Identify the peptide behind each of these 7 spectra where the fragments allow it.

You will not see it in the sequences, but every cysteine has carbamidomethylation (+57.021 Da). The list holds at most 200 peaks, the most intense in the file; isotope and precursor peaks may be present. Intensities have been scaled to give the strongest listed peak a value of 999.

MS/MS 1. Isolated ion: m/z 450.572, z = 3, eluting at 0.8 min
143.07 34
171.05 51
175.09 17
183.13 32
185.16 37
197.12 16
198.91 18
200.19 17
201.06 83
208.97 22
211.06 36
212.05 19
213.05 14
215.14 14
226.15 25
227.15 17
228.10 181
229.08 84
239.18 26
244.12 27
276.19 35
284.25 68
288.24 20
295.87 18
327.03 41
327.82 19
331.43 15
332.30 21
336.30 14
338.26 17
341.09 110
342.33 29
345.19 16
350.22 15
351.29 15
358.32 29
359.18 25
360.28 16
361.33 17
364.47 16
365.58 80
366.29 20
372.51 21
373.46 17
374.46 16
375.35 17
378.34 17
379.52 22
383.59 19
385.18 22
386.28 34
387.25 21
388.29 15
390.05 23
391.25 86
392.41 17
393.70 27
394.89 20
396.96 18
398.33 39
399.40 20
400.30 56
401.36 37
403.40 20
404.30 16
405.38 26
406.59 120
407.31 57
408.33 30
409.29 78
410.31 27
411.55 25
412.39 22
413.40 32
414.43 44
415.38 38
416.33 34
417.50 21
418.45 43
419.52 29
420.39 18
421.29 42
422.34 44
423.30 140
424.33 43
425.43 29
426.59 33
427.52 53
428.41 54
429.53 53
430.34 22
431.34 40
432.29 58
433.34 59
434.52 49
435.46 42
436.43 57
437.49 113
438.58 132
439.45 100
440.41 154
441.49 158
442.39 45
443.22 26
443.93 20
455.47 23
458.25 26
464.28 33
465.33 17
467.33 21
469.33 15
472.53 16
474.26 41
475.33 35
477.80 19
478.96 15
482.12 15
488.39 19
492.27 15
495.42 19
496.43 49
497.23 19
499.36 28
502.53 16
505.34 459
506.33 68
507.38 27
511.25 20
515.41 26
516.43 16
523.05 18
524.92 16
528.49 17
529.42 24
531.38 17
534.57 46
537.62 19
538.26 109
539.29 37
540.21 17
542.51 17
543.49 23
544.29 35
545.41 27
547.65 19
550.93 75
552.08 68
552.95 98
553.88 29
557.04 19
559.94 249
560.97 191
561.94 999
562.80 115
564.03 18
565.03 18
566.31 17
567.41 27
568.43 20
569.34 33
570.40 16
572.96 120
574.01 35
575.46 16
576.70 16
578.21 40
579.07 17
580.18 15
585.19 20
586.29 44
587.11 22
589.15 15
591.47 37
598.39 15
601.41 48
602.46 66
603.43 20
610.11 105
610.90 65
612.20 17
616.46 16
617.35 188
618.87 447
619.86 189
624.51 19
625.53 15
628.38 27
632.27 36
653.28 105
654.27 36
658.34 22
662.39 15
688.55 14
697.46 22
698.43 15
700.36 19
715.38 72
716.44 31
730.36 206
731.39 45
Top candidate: INLLDKN(+0.98)DFTR [95%]
Fragment annotation:
228.10 → b2
391.25 → y6(2+)
406.59 → b7(2+)
423.30 → y3
424.33 → y3 13C
505.34 → y8(2+)
538.26 → y4
539.29 → y4 13C
552.95 → y9-H2O(2+)
561.94 → y9(2+)
569.34 → b5
570.40 → b5 13C
618.87 → y10(2+)
653.28 → y5
654.27 → y5 13C
697.46 → b6

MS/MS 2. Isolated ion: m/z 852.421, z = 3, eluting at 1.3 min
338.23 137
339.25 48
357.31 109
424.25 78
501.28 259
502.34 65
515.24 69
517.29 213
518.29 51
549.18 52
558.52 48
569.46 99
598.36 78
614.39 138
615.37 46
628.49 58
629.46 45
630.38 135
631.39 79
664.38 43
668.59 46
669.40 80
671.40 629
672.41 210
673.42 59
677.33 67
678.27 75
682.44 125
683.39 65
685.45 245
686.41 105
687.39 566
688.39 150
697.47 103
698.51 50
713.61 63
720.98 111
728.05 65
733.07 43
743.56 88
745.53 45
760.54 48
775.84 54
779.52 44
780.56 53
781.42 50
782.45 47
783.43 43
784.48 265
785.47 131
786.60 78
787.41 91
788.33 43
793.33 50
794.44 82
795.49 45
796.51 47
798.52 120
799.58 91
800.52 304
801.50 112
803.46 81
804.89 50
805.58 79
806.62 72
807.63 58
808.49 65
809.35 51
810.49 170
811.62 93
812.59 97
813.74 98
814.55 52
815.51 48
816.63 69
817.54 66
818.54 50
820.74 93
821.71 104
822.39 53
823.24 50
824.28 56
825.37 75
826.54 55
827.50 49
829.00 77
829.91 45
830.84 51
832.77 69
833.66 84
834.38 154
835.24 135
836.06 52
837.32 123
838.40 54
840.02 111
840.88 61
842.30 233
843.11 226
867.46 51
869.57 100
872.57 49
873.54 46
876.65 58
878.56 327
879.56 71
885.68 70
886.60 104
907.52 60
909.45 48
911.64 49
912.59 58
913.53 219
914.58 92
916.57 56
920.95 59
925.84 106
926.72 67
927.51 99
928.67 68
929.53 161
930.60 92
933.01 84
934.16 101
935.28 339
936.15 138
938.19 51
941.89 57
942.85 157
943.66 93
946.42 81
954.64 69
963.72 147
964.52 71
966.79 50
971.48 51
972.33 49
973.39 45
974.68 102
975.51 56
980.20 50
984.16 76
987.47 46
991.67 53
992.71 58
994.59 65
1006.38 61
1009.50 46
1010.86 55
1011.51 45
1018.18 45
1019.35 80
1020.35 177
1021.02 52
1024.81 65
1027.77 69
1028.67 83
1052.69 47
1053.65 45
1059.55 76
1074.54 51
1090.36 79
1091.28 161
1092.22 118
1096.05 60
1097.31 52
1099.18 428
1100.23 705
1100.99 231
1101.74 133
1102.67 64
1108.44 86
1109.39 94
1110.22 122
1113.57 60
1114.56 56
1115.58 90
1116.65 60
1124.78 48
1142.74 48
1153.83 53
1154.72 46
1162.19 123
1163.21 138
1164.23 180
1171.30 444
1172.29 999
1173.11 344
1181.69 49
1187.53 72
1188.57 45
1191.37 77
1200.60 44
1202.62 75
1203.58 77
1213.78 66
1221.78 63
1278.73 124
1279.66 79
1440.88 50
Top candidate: IVGSPDLKPETSESW(+15.99)ELGLYYR [50%]
Fragment annotation:
338.23 → y2
357.31 → b4
501.28 → y3
502.34 → y3 13C
569.46 → b11(2+) or b6
614.39 → y4
615.37 → y4 13C
671.40 → y5
672.41 → y5 13C
682.44 → b7
683.39 → b7 13C
720.98 → b14(2+)
784.48 → y6
785.47 → y6 13C
810.49 → b8
811.62 → b8 13C
886.60 → b16(2+)
907.52 → b9
913.53 → y7
914.58 → y7 13C
934.16 → b17-H2O(2+)
1100.23 → y18(2+)
1115.58 → y8
1116.65 → y8 13C
1172.29 → y20(2+)
1202.62 → y9

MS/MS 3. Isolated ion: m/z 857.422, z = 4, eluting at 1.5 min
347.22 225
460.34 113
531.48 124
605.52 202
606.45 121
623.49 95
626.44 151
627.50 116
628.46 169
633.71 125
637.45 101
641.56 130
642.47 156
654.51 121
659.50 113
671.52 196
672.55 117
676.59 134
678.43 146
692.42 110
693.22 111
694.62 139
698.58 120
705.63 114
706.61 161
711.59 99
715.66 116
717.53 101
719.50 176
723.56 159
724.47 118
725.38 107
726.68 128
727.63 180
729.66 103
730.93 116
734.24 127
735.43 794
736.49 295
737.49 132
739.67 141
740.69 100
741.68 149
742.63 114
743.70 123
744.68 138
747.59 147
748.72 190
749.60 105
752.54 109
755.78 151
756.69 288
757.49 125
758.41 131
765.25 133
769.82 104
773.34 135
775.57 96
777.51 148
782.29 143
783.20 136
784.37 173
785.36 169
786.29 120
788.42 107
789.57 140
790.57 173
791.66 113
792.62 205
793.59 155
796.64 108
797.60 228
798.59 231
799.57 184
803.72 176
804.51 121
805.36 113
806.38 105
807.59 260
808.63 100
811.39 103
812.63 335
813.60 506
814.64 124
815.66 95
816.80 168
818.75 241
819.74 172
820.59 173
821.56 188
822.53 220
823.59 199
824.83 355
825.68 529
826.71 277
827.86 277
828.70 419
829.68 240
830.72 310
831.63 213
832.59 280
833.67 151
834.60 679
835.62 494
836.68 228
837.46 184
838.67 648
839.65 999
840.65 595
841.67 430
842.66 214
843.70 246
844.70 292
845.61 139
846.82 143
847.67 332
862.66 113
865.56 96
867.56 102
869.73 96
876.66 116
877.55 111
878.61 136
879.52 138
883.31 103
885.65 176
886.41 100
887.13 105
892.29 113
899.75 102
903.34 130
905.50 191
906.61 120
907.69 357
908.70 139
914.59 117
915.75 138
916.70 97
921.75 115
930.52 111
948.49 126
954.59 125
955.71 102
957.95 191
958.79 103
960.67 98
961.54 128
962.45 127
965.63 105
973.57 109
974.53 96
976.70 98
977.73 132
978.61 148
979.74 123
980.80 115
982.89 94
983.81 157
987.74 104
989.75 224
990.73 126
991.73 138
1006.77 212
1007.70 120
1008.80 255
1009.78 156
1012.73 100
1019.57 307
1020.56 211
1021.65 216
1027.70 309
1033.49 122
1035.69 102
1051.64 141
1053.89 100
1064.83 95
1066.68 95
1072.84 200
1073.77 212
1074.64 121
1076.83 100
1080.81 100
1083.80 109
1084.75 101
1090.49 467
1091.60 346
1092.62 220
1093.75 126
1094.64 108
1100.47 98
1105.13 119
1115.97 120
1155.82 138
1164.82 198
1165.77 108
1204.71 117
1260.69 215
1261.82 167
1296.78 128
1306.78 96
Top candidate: TP(+15.99)GHPEVGYTAGVETTTGPLGQGIANAVGM(+15.99)AIAEK [30%]
Fragment annotation:
347.22 → y3
460.34 → y4
531.48 → y5
678.43 → y6
735.43 → y7
736.49 → y7 13C
828.70 → y17(2+)
834.60 → y8
905.50 → y9
906.61 → y9 13C
907.69 → y19(2+)
1008.80 → y21(2+)
1019.57 → y10
1020.56 → y10 13C
1090.49 → y11
1091.60 → y11 13C
1260.69 → y13

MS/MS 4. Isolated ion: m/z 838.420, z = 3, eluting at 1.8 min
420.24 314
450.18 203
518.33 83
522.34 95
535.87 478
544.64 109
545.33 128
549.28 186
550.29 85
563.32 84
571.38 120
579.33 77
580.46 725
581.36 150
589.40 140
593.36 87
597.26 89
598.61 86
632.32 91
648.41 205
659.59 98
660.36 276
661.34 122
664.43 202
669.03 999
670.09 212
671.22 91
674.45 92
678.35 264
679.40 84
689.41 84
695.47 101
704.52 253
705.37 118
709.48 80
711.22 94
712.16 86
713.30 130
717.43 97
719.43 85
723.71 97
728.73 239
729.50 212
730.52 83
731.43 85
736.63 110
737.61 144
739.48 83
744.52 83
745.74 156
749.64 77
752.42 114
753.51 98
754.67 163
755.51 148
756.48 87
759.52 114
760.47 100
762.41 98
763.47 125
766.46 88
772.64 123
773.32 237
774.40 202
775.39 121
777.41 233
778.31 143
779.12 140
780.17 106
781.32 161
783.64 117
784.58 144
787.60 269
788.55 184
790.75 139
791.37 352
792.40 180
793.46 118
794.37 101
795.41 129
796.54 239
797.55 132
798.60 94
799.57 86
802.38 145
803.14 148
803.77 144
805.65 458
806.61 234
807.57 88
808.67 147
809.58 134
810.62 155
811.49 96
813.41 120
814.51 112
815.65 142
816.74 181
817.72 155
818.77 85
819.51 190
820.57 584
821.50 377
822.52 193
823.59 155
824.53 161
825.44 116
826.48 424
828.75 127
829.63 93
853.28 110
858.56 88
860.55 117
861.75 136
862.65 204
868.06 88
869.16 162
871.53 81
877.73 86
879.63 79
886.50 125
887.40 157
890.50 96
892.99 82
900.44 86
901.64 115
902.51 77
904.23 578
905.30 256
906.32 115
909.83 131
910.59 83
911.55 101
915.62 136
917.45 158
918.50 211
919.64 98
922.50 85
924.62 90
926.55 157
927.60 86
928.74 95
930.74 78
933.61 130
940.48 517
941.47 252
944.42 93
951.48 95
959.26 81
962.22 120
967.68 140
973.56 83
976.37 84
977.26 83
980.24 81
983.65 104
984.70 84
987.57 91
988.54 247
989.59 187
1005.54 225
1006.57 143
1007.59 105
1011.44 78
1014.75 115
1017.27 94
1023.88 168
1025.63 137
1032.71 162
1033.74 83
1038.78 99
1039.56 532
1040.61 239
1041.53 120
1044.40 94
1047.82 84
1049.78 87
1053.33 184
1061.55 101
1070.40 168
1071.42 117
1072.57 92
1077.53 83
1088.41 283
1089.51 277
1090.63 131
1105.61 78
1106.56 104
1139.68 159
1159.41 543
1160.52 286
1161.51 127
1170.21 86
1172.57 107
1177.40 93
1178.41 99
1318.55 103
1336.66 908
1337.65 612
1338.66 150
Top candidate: (+42.01)-EYDLDLITTAPTVVYEVETTAK [65%]
Fragment annotation:
420.24 → y4
450.18 → b3
549.28 → y5
550.29 → y5 13C
563.32 → b4
648.41 → y6
669.03 → y12(2+)
678.35 → b5
679.40 → b5 13C
704.52 → y13(2+)
777.41 → y7
778.31 → y7 13C
787.60 → b14(2+)
791.37 → b6
792.40 → b6 13C
805.65 → y15(2+)
940.48 → y8
941.47 → y8 13C
1005.54 → b8
1006.57 → b8 13C
1032.71 → y19(2+)
1039.56 → y9
1040.61 → y9 13C
1106.56 → b9
1336.66 → y12
1337.65 → y12 13C

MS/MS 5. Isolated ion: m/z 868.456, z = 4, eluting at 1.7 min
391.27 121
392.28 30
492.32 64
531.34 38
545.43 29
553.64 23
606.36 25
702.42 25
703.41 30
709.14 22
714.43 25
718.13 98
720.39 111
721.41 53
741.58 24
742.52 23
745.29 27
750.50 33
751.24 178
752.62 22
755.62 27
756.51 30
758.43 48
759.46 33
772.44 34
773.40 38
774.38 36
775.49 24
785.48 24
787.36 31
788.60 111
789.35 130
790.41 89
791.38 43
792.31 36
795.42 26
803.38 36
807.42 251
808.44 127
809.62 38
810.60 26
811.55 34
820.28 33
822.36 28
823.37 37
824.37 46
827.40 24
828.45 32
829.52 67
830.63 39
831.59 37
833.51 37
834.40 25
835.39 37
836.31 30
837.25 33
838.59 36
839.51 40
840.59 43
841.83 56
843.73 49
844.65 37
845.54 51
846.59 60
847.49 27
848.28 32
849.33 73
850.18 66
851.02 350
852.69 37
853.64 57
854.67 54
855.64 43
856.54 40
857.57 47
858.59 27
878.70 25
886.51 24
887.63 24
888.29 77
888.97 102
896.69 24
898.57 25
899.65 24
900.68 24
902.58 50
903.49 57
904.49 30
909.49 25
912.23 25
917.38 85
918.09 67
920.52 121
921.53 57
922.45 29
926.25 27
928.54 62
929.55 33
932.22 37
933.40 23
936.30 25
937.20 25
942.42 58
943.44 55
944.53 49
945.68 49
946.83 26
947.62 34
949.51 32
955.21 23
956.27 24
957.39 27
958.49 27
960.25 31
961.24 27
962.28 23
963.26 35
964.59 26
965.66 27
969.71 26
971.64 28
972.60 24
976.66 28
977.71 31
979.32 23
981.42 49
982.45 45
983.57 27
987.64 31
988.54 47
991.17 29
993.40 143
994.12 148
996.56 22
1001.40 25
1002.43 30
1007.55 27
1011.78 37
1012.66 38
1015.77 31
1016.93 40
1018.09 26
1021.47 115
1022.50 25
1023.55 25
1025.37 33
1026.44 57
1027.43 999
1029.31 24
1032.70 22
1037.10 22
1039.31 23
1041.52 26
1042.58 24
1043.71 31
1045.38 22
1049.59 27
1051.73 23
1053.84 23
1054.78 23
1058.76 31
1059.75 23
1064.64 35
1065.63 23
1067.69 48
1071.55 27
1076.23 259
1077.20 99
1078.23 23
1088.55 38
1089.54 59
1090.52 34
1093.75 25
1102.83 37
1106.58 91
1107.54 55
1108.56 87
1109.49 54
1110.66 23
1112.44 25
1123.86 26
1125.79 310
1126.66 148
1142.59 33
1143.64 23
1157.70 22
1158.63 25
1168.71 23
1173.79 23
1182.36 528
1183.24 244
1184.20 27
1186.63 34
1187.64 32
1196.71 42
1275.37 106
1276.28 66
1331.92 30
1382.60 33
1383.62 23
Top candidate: ASFALQGAHLLSWKPVGEEEVLWLSNNTPFK selected as M+2 [95%]
Fragment annotation:
391.27 → y3
392.28 → y3 13C
492.32 → y4
606.36 → y5
720.39 → y6
721.41 → y6 13C
788.60 → b22(3+)
789.35 → y7-H2O or y13(2+)
807.42 → y7
808.44 → y7 13C
917.38 → b25(3+)
920.52 → y8
921.53 → y8 13C
993.40 → b27(3+)
994.12 → y26(3+)
996.56 → b10
1076.23 → b20(2+)
1106.58 → y9
1107.54 → y9 13C
1108.56 → b30(3+)
1125.79 → b21(2+)
1182.36 → b22(2+)
1196.71 → b12
1275.37 → b23(2+)

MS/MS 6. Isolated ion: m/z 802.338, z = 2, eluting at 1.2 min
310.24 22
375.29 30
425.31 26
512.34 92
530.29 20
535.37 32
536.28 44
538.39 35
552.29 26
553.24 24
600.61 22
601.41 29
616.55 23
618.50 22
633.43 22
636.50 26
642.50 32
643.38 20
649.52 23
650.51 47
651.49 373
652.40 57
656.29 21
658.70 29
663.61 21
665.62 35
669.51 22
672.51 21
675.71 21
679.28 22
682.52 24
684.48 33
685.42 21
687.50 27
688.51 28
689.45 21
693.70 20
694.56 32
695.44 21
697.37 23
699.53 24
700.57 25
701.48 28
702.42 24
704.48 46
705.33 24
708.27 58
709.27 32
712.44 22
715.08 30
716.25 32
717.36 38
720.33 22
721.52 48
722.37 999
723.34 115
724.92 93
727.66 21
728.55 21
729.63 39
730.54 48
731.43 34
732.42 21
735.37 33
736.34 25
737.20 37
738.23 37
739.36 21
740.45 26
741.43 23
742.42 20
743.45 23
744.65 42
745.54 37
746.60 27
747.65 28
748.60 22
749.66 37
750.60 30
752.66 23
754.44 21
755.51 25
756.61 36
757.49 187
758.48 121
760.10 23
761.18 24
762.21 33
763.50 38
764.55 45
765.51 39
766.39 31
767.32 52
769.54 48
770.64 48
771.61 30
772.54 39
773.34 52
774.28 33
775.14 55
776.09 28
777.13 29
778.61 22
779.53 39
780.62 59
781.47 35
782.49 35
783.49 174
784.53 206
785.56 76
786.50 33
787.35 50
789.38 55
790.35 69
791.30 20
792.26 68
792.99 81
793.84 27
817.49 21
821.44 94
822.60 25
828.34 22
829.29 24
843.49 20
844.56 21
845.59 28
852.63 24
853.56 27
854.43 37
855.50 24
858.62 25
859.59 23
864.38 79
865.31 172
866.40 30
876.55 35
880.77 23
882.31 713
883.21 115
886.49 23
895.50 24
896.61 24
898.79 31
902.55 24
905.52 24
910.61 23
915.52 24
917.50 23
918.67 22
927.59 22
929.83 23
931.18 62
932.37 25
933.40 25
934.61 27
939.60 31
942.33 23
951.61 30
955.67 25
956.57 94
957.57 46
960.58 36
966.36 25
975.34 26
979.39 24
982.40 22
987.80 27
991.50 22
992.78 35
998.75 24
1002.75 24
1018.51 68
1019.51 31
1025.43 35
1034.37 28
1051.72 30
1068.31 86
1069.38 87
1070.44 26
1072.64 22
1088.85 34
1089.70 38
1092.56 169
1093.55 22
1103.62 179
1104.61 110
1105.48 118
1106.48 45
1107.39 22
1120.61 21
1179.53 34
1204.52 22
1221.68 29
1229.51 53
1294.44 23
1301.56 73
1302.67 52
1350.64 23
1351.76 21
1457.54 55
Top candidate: N(+0.98)LFCSCVPISDYQ [85%]
Fragment annotation:
310.24 → y2
512.34 → y4
536.28 → b4
722.37 → y6
723.34 → y6 13C
783.49 → b6
821.44 → y7
822.60 → y7 13C
865.31 → b7-NH3
866.40 → b7-NH3 13C
882.31 → b7
883.21 → b7 13C
979.39 → b8
1068.31 → y9
1092.56 → b9
1093.55 → b9 13C
1179.53 → b10

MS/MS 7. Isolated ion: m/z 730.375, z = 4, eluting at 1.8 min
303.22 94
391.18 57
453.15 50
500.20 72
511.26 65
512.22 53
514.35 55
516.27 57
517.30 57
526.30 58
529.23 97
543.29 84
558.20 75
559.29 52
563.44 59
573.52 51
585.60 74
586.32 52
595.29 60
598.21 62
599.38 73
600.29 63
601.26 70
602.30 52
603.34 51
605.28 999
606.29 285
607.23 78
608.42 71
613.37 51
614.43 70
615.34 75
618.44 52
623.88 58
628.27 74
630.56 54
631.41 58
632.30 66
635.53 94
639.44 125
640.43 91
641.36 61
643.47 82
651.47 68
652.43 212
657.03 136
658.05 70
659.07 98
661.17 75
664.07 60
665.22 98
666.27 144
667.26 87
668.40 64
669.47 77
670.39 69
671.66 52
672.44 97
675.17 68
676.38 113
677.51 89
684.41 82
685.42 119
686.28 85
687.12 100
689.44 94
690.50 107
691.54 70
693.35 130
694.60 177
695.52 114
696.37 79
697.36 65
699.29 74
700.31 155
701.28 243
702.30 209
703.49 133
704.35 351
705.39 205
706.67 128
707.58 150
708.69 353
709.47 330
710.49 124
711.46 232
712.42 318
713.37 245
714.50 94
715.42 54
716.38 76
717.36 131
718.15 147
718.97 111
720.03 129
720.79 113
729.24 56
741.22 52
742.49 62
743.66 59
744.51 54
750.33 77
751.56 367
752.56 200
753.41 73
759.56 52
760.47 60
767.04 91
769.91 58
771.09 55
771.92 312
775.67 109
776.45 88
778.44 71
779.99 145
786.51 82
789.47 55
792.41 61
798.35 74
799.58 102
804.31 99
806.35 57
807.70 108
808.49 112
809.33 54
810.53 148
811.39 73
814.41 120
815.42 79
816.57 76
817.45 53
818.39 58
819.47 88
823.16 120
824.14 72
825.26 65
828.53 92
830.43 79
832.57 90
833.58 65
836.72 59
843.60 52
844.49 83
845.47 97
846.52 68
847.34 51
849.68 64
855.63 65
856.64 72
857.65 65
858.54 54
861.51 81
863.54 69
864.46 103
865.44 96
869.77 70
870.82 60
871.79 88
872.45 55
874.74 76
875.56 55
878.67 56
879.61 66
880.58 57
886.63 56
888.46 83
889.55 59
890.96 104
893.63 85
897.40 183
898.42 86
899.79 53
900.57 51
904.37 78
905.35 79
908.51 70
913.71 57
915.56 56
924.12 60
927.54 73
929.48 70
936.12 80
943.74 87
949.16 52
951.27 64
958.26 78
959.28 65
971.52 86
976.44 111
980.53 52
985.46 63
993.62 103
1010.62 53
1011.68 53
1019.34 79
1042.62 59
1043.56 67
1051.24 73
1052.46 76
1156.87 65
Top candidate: SQLEAFQTAAQQISPQGLDSLVPFWR selected as M+1 [98%]
Fragment annotation:
529.23 → b5
605.28 → y4
606.29 → y4 13C
676.38 → b6
704.35 → y5
705.39 → y5 13C
708.69 → b13(2+)
751.56 → y13(2+)
804.31 → b7
888.46 → b8-NH3
889.55 → b8-NH3 13C
893.63 → b17(2+)
905.35 → b8
971.52 → y17(2+)
976.44 → b9

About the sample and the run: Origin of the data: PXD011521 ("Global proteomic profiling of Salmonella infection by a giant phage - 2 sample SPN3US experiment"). Cleaved with trypsin. Tandem mass spectra were obtained on LTQ Orbitrap Velos. Fragment tolerance: 0.5 m/z.